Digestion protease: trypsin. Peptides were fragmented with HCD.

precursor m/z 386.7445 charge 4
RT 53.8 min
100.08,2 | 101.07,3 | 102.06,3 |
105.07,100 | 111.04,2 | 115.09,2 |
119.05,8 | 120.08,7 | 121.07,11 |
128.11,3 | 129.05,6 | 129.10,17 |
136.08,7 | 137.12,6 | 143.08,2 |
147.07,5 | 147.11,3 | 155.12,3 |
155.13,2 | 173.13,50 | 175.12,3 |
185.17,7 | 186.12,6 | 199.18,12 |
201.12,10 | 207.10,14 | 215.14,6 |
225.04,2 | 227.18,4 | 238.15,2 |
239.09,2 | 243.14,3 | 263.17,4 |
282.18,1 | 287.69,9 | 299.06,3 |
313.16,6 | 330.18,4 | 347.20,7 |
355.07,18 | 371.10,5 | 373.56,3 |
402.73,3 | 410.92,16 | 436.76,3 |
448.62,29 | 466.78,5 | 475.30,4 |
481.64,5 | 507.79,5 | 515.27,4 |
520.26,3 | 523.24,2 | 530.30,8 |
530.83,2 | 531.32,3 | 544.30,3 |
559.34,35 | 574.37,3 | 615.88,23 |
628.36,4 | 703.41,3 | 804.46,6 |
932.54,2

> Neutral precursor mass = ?
Multiplying (m/z − 1.00728) by 4 gives a neutral mass of 1542.949 Da.

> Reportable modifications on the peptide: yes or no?
The answer is no.

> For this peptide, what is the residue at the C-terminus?
Arginine, symbol R.

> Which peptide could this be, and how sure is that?
* TVILGKKTEVKATR 99%

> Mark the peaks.
102.06 -> immonium E, 173.13 -> a2, 175.12 -> y1, 186.12 -> int(GK), 199.18 -> int(IL-28), 201.12 -> b2, 227.18 -> int(IL), 238.15 -> y4^2, 287.69 -> y5^2, 330.18 -> y3-17, 347.20 -> y3, 402.73 -> y7^2, 410.92 -> y11^3, 448.62 -> y12^3, 466.78 -> y8^2, 475.30 -> y4, 481.64 -> y13^3, 530.83 -> y9^2, 559.34 -> y10^2, 574.37 -> y5, 615.88 -> y11^2, 703.41 -> y6, 804.46 -> y7

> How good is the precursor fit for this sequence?
The computed m/z is 386.7437; the error is therefore +2.0 ppm.